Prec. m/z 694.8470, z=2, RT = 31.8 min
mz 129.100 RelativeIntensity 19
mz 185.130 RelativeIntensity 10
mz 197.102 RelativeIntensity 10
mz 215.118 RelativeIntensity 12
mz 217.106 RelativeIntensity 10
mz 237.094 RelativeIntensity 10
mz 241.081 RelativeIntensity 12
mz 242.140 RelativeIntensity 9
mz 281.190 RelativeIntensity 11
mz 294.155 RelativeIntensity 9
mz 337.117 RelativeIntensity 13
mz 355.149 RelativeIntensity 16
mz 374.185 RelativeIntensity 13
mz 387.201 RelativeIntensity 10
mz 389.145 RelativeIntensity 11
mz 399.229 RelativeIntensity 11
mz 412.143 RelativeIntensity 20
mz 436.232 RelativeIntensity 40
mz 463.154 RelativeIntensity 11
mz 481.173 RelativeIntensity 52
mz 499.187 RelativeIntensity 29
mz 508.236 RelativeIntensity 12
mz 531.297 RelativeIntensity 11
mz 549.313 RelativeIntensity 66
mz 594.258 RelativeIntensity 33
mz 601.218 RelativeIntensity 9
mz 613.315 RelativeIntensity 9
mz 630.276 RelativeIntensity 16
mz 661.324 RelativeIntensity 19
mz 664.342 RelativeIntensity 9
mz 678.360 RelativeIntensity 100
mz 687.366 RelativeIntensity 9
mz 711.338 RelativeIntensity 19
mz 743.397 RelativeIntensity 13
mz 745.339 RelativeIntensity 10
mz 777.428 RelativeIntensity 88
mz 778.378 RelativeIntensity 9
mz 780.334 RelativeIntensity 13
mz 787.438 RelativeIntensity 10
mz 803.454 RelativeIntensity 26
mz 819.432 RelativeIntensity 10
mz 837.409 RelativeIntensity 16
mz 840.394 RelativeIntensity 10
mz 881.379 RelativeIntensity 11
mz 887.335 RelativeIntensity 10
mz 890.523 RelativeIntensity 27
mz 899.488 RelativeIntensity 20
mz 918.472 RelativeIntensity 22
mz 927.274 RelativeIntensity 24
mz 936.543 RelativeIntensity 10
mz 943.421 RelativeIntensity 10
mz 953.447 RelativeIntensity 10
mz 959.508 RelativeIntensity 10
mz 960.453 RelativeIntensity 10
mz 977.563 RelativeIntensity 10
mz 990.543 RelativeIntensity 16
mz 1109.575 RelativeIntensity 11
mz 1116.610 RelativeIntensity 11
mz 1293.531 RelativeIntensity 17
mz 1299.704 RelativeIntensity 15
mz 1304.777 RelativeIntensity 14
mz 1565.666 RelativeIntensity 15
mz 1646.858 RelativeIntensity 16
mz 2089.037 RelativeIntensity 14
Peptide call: [-17.0265]-QENGSLVEIRNF, probability 99%
Modifications: cyclisation to pyroglutamate on the N-terminus; Calculated monoisotopic mass: 1387.6732 Da; Matched intensity: 49%; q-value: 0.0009; Source protein: Large ribosomal subunit protein uL6 (RPL9, P32969); Location: 106-117; Measured neutral mass: 1387.679 Da
What each peak is:
  436.232 y_3
  549.313 y_4
  678.360 y_5
  777.428 y_6
  890.523 y_7
  977.563 y_8
  241.081 b_2
  412.143 b_4
  499.187 b_5
  711.338 b_7
  840.394 b_8
  953.447 b_9
  1109.575 b_10
  661.324 y_5-NH3
  959.508 y_8-H2O
  337.117 b_3-H2O
  481.173 b_5-H2O
  594.258 b_6-H2O

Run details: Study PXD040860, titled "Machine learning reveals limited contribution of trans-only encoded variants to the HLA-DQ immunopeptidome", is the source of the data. The sample was taken from Homo sapiens. Experimental condition: run type: fraction series; strain: IHW09063; material: HLA-homozygous B lymphoblastoid cells; medium: RPMI with 15% fetal bovine serum and sodium pyruvate; extract: HLA-DQ-bound peptides (SPVL3 antibody affinity eluate); fraction: RP-HPLC fraction 23. Digestion: none; peptides measured without protease treatment. The measurements were made on TripleTOF 5600.